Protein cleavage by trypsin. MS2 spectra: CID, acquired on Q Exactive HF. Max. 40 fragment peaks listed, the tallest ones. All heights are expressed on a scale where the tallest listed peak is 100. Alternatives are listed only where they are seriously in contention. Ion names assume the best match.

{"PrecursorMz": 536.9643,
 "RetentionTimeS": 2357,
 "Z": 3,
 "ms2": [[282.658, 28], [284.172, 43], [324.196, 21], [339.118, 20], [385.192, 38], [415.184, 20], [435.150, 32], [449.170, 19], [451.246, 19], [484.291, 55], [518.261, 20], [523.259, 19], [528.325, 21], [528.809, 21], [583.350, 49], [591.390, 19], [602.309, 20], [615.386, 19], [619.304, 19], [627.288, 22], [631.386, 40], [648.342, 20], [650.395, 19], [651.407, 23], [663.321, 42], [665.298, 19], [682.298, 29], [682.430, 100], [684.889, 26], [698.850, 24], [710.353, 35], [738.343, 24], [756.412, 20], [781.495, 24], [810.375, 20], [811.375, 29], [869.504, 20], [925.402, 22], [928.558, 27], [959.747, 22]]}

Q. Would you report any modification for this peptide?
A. None to report.

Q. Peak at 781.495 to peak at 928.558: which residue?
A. Subtraction gives 147.063, which matches the residue mass of phenylalanine (F) (147.068).

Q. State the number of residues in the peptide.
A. Number of residues: 13.

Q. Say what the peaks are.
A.
682.43  y6
484.29  y4
583.35  y5
284.17  y2
663.32  b5-H2O
811.38  b6-NH3
928.56  y8
781.50  y7
518.26  b4
810.38  b6-H2O

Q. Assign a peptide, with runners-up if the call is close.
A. QLFEYFVVVSLHK - 0.99

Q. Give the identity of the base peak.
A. At m/z 682.430: y6, corresponding to the last 6 residues (VVSLHK), charge 1+.

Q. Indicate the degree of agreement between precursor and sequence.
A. The mass error is -0.1 ppm, as the calculated m/z is 536.9643.

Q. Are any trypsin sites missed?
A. None present.